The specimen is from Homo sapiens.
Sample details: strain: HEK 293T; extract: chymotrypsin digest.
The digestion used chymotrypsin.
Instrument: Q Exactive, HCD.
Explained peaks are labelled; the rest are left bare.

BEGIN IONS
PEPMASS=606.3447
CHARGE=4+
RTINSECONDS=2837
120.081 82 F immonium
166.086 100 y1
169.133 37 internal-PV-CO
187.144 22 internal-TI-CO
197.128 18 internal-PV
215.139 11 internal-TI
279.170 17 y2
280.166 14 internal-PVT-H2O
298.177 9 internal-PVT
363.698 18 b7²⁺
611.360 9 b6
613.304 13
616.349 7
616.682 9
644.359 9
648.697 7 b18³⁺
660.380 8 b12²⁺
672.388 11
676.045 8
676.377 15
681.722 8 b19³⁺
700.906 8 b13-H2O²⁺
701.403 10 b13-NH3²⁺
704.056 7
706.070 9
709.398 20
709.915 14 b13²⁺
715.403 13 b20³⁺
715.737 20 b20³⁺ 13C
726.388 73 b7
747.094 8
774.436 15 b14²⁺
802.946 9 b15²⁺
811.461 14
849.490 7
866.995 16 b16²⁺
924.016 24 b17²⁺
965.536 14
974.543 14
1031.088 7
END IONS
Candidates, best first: {"LGRVGQDPVLRQVEGKNPVTIF": "almost certain"}
Modifications: none | Precursor error: +0.2 ppm | Explained intensity: 76% | Source protein: Single-stranded DNA-binding protein, mitochondrial (SSBP1, Q04837) | Position in protein: 36-57 | Observed mass: 2421.350 Da | Residues whose order the peaks leave open: L1-Q6, P8-Q12